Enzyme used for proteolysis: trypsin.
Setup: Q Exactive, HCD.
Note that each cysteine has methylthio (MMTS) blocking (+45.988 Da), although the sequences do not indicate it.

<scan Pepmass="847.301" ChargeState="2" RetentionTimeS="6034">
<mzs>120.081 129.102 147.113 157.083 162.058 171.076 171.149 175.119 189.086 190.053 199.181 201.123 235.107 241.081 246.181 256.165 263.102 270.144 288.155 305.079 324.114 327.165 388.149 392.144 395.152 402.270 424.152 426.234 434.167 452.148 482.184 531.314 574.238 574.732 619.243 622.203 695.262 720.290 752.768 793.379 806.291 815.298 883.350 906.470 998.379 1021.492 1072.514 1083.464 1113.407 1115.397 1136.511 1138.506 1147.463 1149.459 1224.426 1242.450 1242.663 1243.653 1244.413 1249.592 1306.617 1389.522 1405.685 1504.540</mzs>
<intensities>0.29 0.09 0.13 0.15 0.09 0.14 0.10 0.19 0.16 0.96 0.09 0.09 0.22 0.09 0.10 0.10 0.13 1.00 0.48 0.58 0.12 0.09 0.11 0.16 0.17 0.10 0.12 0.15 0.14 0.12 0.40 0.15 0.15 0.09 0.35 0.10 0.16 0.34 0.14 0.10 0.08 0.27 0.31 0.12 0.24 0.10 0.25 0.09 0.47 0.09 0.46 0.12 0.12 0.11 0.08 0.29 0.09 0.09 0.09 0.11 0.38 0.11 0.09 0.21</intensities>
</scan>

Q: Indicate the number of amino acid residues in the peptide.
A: Length: 13 residues.

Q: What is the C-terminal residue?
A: Arginine (R).

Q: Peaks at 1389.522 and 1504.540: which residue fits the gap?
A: Delta = 115.018; match: aspartate (D) (residue mass 115.027).

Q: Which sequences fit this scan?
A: [Acetyl]-M[Oxidation]DFEDDYTHSACR (99%)

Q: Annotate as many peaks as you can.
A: 120.081 immonium F, 162.058 a_1, 175.119 y_1, 190.053 b_1, 235.107 int DF-CO, 241.081 b_2-CH4SO, 263.102 int DF, 305.079 b_2, 324.114 y_2, 388.149 b_3-CH4SO, 392.144 int DFE, 395.152 y_3, 424.152 a_3, 452.148 b_3, 482.184 y_4, 619.243 y_5, 695.262 y_11^2+, 720.290 y_6, 752.768 y_12^2+, 815.298 p-CH4SO^2+, 883.350 y_7, 998.379 y_8, 1113.407 y_9, 1242.450 y_10, 1389.522 y_11, 1504.540 y_12

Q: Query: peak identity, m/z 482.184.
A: m/z: 482.184 | Ion: y_4 | Description: the last 4 residues (SACR), charge 1+

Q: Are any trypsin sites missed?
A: None were missed.

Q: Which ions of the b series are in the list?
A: b1, b2 and b3.

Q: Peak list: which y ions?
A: y1, y2, y3, y4, y5, y6, y7, y8, y9, y10, y11 and y12.